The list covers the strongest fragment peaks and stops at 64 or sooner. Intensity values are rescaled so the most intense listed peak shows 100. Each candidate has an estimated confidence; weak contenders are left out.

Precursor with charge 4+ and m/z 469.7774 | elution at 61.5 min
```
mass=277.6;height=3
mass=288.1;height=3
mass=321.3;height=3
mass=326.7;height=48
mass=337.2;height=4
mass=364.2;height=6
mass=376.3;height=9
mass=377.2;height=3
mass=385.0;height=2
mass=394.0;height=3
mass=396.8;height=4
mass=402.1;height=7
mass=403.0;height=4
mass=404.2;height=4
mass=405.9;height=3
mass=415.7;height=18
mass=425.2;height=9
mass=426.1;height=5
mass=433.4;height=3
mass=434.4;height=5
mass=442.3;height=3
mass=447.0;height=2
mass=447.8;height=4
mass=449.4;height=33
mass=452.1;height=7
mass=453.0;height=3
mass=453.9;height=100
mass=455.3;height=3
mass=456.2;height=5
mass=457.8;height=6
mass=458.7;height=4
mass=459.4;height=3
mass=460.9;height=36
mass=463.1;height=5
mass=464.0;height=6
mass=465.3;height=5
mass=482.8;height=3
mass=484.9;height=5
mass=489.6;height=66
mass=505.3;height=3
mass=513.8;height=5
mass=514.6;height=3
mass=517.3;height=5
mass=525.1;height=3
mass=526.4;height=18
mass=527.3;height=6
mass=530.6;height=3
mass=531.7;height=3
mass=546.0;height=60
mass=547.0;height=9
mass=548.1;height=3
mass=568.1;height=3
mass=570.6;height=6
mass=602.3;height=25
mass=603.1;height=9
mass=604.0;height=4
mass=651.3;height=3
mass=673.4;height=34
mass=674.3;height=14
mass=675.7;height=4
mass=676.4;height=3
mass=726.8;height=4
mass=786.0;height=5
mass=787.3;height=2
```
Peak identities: 288.1 (y2) | 425.2 (y3) | 526.4 (y4) | 673.4 (y5) | 415.7 (b3++) | 489.6 (b4++) | 546.0 (b5++) | 602.3 (b6++) | 527.3 (y4 13C) | 674.3 (y5 13C)
Sequence: [+229.1629]-DK[+229.1629]QM[+15.9949]LLFTHIR
Confidence: very high, 99%
Not ruled out: -
Monoisotopic mass: 1875.0806 Da | Mass error: -0.1 ppm | Cleavages seen: 7 of 10 | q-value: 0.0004 | Species: Homo sapiens | Precursor neutral mass: 1875.080 Da | Residues the ladder does not order: D1-Q3, I10-R11

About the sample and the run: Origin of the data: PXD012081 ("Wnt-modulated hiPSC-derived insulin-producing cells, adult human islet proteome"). Material from Homo sapiens was analysed. The sample: run type: fraction series; material: hiPSC-derived pancreatic endocrine cells and adult pancreatic islets (mixed in TMT pool); extract: basic pH reversed-phase peptide fraction. Proteins were cut into peptides with trypsin. Precursors were fragmented using CID; instrument: Orbitrap Fusion. Fragment tolerance: 0.5 m/z.